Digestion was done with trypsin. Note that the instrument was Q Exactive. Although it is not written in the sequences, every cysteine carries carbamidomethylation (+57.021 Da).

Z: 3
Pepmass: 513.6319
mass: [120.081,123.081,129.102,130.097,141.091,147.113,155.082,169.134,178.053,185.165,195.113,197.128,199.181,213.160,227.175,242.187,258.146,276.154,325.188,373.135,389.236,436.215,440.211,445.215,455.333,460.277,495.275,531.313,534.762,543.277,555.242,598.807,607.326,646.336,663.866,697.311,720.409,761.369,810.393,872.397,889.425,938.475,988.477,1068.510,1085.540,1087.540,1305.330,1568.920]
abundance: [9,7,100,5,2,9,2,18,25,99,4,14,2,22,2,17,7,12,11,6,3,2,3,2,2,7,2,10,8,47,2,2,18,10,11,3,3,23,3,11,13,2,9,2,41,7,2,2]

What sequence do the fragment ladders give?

Precursor at m/z 513.6319 and 3+, hence neutral mass 1537.874 Da.

y series, reading in from the C-terminus, initial value water plus a proton (19.018):
y1 147.113: +128.095 = K
y2 276.154: +129.041 = E
y3 389.236: +113.082 = L/I
y4 460.277: +71.041 = A
y5 531.313: +71.036 = A
y6 646.336: +115.023 = D
y7 761.369: +115.033 = tentatively D
y8 889.425: +128.056 = Q
y9 988.477: +99.052 = V
y10 1085.540: +97.063 = P
From the final y ion to the full peptide (MH+): 453.34 = a stretch that the mass alone does not identify

The steps fix [gap 453.34]PVQ[gap 115.033]DAALEK, where a mass stands for residues that they leave open. Each L may be isoleucine.

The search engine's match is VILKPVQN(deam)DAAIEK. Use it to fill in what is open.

VILK accounts for the 453.34 gap (calc. 453.332).
N(deam) accounts for the 115.033 gap (calc. 115.027).
Peptide mass: 1537.872 Da (calculated).

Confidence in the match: 0.99
Labelled peaks: 147.113 y1; 276.154 y2; 389.236 y3; 460.277 y4; 531.313 y5; 646.336 y6; 761.369 y7; 889.425 y8; 445.215 y8²⁺; 988.477 y9; 1085.540 y10; 543.277 y10²⁺; 607.326 y11²⁺; 663.866 y12²⁺; 720.409 y13²⁺; 213.160 b2; 129.102 y1-H2O; 258.146 y2-H2O; 872.397 y8-NH3; 436.215 y8-H2O²⁺; 1068.510 y10-NH3; 534.762 y10-NH3²⁺; 598.807 y11-NH3²⁺; 185.165 a2; 169.134 PV-CO internal; 197.128 PV internal; 199.181 IL-CO internal; 227.175 IL internal; 242.187 LK internal; 325.188 PVQ internal; 373.135 N(deam)DAA internal; 440.211 PVQN(deam) internal; 555.242 PVQN(deam)D internal